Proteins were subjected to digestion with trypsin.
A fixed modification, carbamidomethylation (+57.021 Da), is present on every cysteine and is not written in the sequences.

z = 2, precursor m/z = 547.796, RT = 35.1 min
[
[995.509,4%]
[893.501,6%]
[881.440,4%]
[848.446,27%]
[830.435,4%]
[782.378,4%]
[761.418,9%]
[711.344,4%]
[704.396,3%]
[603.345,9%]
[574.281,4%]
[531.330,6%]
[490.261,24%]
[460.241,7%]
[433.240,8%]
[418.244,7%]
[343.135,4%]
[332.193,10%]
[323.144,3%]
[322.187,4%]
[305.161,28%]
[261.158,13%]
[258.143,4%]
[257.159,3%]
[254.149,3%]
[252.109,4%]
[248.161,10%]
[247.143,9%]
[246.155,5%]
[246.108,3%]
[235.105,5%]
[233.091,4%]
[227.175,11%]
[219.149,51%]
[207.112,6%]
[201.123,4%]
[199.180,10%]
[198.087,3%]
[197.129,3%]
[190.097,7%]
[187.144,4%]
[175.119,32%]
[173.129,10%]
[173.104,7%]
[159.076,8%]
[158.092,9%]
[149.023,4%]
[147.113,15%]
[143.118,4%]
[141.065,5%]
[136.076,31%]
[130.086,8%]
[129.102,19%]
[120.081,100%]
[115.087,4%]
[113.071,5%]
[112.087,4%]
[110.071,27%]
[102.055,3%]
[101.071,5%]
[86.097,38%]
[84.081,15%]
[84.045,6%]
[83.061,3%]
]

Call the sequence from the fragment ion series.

The precursor ion at m/z 547.796 carries charge 2+, so its neutral mass is 1093.577 Da.

y series, read from the C-terminus, starting from water plus a proton (19.018):
y1 147.113: +128.095 = K
y3 332.193: +185.080 = maybe A + N, or G + Q; order not shown
y4 433.240: +101.047 = T
y5 490.261: +57.021 = G
y6 603.345: +113.084 = L/I
y7 704.396: +101.051 = T
y8 761.418: +57.022 = G
y9 848.446: +87.028 = S
y10 995.509: +147.063 = F
Final y -> MH+: 99.08 = V

Sequence with mass gaps: VFSGTLGT[185.080]K. I and L are not distinguished.

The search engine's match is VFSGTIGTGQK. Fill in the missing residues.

GQ weighs 185.080, for the gap of 185.080.
Total: 1093.577 Da calculated, 1093.577 Da from the precursor.

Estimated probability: 99%
Assignments:
- 147.113: y1
- 332.193: y3
- 433.240: y4
- 490.261: y5
- 603.345: y6
- 704.396: y7
- 761.418: y8
- 848.446: y9
- 995.509: y10
- 247.143: b2
- 129.102: y1-18
- 130.086: y1-17
- 257.159: y2-18
- 258.143: y2-17
- 830.435: y9-18
- 219.149: a2
- 141.065: internal-GT-18
- 159.076: internal-GT
- 246.108: internal-SGT
- 84.045: imm. Q-17
- 84.081: imm. K-17
- 86.097: imm. L/I
- 101.071: imm. Q
- 120.081: imm. F